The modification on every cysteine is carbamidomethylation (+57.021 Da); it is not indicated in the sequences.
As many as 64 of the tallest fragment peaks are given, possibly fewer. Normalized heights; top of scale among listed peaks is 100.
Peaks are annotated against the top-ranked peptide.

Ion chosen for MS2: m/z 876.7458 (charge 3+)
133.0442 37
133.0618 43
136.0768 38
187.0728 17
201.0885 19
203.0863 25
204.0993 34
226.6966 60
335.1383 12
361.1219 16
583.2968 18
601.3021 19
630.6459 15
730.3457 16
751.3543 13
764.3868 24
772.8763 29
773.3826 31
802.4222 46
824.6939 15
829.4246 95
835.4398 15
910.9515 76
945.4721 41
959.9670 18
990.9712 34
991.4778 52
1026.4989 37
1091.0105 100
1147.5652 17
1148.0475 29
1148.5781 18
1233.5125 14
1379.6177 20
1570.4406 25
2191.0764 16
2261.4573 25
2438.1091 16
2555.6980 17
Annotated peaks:
- y1, 133.06
- y2, 204.10
- y3, 335.14
- b7, 802.42
- b14++, 772.88
- b15++, 829.42
- b16++, 910.95
- b17++, 990.97
- b18++, 1026.50
- b19++, 1091.01
- b20++, 1147.57
- y2-NH3, 187.07
- int. AE, 201.09
- int. MA, 203.09
- int. CAE, 361.12
- imm C(cam), 133.04
- imm Y, 136.08
- b14++ iso1, 773.38
- b17++ iso1, 991.48
Top hit: FDGRPTKPPPNSYSLYCAELMAN
Conf.: high, 90%
Molecular formula: C116H174N30O36S2 | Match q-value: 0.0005 | Source protein: Nucleolar transcription factor 1 (UBTF, P17480) | Protein positions: 293-315 | Order not shown by the fragments: F1-K7, P8-S14

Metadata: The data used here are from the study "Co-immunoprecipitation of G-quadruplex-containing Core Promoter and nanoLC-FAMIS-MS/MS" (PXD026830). The sample was taken from Homo sapiens. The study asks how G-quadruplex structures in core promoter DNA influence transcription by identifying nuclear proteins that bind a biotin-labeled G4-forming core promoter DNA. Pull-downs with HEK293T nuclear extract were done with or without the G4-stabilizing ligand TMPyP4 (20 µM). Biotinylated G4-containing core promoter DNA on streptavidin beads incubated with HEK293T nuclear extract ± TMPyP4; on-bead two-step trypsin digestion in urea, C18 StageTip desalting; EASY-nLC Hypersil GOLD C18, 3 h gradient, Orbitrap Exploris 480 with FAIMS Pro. Conditions of this sample: strain: HEK293T; material: nuclear extract; extract: pull-down with biotinylated G4-containing core promoter DNA; treatment: vehicle (DMSO). Enzyme used for proteolysis: trypsin. The spectra come from Orbitrap Exploris 480, and fragmentation was by HCD.